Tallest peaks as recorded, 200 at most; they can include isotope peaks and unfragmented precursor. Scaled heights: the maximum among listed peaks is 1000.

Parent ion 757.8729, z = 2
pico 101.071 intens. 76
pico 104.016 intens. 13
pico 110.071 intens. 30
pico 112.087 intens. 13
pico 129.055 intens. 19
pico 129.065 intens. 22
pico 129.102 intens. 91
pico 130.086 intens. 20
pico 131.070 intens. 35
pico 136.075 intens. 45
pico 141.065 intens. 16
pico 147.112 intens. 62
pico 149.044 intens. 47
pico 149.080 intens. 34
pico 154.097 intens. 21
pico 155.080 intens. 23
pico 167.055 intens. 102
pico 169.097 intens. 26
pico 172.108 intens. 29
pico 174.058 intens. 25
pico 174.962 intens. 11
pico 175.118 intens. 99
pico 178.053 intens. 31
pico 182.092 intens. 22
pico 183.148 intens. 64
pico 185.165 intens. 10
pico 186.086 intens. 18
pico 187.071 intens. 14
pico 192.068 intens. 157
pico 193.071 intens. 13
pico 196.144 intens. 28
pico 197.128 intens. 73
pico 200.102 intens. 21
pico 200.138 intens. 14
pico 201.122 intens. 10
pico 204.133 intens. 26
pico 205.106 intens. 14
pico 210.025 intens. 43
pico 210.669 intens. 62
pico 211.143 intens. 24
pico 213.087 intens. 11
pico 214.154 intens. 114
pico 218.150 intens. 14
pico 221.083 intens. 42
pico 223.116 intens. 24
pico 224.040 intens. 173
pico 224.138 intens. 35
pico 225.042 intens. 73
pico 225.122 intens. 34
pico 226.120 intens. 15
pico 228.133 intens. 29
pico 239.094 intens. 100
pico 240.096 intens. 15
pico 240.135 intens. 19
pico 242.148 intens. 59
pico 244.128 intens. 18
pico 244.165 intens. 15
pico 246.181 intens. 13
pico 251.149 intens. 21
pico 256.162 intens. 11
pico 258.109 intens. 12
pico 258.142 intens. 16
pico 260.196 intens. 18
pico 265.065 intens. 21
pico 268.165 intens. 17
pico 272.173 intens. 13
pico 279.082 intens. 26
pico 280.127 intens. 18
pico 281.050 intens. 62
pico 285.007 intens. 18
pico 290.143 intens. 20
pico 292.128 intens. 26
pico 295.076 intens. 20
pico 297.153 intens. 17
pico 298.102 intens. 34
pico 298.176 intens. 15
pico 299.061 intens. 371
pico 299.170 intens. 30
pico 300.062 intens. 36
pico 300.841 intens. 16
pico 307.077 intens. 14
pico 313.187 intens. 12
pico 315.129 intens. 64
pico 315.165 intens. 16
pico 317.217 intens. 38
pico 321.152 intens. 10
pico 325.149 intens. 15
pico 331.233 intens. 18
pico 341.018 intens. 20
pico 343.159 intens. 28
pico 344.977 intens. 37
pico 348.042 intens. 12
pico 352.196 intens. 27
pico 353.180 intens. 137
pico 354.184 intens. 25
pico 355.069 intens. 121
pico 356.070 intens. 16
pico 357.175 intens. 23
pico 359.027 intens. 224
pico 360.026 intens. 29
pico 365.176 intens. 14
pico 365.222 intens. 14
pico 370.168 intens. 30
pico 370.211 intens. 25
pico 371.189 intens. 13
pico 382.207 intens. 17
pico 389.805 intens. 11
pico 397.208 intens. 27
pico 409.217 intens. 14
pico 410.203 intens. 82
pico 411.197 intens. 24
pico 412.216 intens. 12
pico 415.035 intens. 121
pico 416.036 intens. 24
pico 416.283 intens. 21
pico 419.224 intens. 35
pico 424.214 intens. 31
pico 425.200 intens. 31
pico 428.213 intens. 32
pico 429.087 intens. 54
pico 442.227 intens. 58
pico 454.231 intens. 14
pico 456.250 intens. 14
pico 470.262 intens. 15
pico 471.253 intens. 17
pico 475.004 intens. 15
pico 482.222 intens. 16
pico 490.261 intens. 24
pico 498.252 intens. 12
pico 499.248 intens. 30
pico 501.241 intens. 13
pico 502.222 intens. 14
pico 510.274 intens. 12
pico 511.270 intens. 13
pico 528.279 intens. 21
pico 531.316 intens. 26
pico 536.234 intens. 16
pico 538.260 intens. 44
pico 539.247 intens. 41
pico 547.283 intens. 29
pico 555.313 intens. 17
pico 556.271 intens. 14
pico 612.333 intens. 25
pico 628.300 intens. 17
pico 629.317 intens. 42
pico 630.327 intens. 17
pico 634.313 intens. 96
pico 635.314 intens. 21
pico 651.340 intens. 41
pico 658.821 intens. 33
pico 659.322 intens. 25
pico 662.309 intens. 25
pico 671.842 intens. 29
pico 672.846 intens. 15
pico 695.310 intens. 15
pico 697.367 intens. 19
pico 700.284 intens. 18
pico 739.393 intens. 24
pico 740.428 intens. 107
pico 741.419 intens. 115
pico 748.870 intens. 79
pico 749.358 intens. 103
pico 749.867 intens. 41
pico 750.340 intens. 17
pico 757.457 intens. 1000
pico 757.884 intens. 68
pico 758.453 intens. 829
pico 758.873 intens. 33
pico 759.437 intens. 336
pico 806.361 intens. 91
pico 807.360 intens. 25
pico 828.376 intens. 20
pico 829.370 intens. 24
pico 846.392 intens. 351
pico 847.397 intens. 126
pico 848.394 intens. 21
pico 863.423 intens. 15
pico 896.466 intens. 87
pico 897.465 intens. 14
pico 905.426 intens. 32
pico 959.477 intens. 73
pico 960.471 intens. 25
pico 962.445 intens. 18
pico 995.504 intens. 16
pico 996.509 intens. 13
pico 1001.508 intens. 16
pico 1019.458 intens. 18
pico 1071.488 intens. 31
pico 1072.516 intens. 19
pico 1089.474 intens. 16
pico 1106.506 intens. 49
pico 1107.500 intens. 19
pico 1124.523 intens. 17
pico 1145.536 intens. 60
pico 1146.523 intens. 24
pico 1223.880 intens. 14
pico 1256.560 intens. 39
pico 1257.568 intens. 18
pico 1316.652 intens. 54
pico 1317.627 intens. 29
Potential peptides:
1) QLQGEIPDSGAGSQK	firm
Elemental formula: C62H103N19O25
Calculated mass: 1513.7372 Da
Precursor mass error: -4.0 ppm
Matched intensity: 24%
Bond coverage: 9 of 14
Neutral mass: 1513.731 Da
Residues whose order the peaks leave open: Q1-L2, G4-E5, P7-D8, G12-Q14
Ions assigned: a(1) = 101.07 | y(1)-18 = 129.10 | y(1)-17 = 130.09 | y(1) = 147.11 | int GAG = 186.09 | a(2) = 214.15 | b(2)-18 = 224.14 | b(2)-17 = 225.12 | b(2) = 242.15 | y(2)-17 = 258.14 | int LQG = 299.17 | int QGE = 315.13 | b(3)-18 = 352.20 | b(3)-17 = 353.18 | b(3)-17 M+1 = 354.18 | b(3) = 370.21 | int GEIP = 397.21 | b(4)-18 = 409.22 | b(4)-17 = 410.20 | y(4) = 419.22 | int LQGE = 428.21 | y(5) = 490.26 | a(5) = 528.28 | b(5)-18 = 538.26 | b(5)-17 = 539.25 | y(6) = 547.28 | b(5) = 556.27 | y(13)-18^2 = 628.30 | y(7) = 634.31 | y(7) M+1 = 635.31 | b(6)-18 = 651.34 | parent-18^2 = 748.87 | parent-17^2 = 749.36 | y(9)-18 = 828.38 | y(9)-17 = 829.37 | y(9) = 846.39 | y(9) M+1 = 847.40 | y(9) M+2 = 848.39 | b(8)-18 = 863.42 | y(10) = 959.48 | y(11)-17 = 1071.49 | y(12) = 1145.54 | y(13)-17 = 1256.56 | y(13)-17 M+1 = 1257.57

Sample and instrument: Digestion protease: trypsin. MS/MS acquired on Q Exactive HF.